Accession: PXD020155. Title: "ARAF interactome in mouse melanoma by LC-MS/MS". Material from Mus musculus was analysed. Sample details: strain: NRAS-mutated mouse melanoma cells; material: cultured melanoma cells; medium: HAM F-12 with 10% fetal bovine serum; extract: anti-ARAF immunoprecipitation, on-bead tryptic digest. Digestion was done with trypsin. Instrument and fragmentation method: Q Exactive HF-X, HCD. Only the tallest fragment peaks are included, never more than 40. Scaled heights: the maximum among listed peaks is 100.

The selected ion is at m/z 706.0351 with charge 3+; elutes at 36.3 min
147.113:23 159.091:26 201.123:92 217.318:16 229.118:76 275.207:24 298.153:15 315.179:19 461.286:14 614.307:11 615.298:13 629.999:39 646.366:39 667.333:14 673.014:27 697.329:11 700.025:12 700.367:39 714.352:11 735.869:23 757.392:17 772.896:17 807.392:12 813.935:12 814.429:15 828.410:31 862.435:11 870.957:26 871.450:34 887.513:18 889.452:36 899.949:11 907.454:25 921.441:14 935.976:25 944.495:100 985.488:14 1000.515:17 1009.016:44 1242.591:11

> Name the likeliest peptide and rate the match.
VEFNIRKPNEGADGQWKK
Match confidence: secure
Competing matches: none

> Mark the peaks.
944.50 -> y16++ | 201.12 -> a2+ | 229.12 -> b2+ | 1009.02 -> y17++ | 646.37 -> y5+ | 630.00 -> y16+++ | 889.45 -> y8+ | 828.41 -> b15++ | 673.01 -> y17+++ | 159.09 -> imm. W | 870.96 -> y15++ | 935.98 -> y16-NH3++ | 275.21 -> y2+ | 147.11 -> y1+ | 735.87 -> b13++ | 315.18 -> int WK | 887.51 -> b7+ | 757.39 -> y13++ | 814.43 -> y14++ 13C | 461.29 -> y3+ | 921.44 -> b16++ | 985.49 -> b17++ | 615.30 -> y11++ | 700.03 -> parent-H2O+++ | 813.94 -> y14++